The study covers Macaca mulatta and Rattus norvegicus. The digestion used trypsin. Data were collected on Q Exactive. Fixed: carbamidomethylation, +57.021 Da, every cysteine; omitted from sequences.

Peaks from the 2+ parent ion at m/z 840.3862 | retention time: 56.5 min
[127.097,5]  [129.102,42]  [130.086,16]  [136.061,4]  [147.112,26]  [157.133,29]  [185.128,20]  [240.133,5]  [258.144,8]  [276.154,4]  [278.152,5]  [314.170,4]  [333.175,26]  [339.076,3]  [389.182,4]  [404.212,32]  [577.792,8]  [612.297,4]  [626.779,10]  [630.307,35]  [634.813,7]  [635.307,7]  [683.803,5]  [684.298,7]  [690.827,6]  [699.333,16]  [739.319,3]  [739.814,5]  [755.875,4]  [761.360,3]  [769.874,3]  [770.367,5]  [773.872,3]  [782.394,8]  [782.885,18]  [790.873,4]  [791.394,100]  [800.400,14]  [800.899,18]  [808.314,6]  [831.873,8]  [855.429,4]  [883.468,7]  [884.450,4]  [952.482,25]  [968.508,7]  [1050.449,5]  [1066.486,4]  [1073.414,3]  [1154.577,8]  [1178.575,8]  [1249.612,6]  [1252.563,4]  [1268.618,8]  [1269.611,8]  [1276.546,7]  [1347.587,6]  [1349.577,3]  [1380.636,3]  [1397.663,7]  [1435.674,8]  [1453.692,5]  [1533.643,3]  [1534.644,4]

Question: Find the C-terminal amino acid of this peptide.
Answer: Lysine, written K.

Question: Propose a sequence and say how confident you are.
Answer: ALENGELRS[Phospho]PEAGEK, 0.99

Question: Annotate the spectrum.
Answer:
mz,ion
791.394,precursor-98(2+)
129.102,y1-18
630.307,y6
404.212,y4
157.133,a2
333.175,y3
147.112,y1
952.482,b9-98
185.128,b2
130.086,y1-17
699.333,y7-98
626.779,y11(2+)
1435.674,b14-98
831.873,precursor-17(2+)
1178.575,b11-98
1154.577,y11-98
1269.611,y12-98 iso1
1268.618,y12-98
577.792,y11-98(2+)
258.144,y2-18
968.508,y9-98
684.298,y12(2+) iso1
1276.546,b11
1397.663,y13-98
634.813,y12-98(2+)
1249.612,b12-98
1347.587,b12
683.803,y12(2+)
739.814,y13-17(2+)
1050.449,b9
1534.644,b14 iso1
855.429,y8-98
612.297,y6-18
1066.486,y9
276.154,y2
314.170,b3
755.875,y14-98(2+)
1533.643,b14
1349.577,y12-17
739.319,y13-18(2+)

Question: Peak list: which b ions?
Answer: b2, b3, b9, b11, b12 and b14.

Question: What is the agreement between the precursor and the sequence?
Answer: The computed m/z is 840.3854; the error is therefore +0.9 ppm.

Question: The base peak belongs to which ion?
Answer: The ion observed at m/z 791.394 is precursor-98(2+). It represents the whole peptide after loss of phosphoric acid.

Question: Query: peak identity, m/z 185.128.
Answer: m/z 185.128 is b2: the first 2 residues (AL), charge 1+.